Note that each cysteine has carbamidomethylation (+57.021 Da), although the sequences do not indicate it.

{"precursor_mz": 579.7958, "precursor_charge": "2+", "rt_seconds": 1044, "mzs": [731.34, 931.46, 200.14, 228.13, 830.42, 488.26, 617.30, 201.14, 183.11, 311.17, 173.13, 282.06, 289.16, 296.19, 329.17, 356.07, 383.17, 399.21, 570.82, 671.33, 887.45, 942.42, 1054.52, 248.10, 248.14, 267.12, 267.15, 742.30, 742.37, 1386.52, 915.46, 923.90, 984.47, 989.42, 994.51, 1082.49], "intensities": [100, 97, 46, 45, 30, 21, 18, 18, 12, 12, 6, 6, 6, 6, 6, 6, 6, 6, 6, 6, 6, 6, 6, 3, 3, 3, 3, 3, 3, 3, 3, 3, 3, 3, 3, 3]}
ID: NITVNEAQNR, confident, 99%
Molecular formula: C46H79N17O18; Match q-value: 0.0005; Measured neutral mass: 1157.577 Da; Residues whose order the peaks leave open: N1-I2
Ion assignments: 731.34 -> y6+, 931.46 -> y8+, 200.14 -> a2+, 228.13 -> b2+, 830.42 -> y7+, 488.26 -> y4+, 617.30 -> y5+, 311.17 -> b3-H2O+, 289.16 -> y2+, 399.21 -> y3-H2O+, 671.33 -> b6+, 742.37 -> b7+, 984.47 -> b9+

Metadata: Origin (species): Cicer arietinum. enzyme=trypsin. The spectra were recorded on TripleTOF 6600.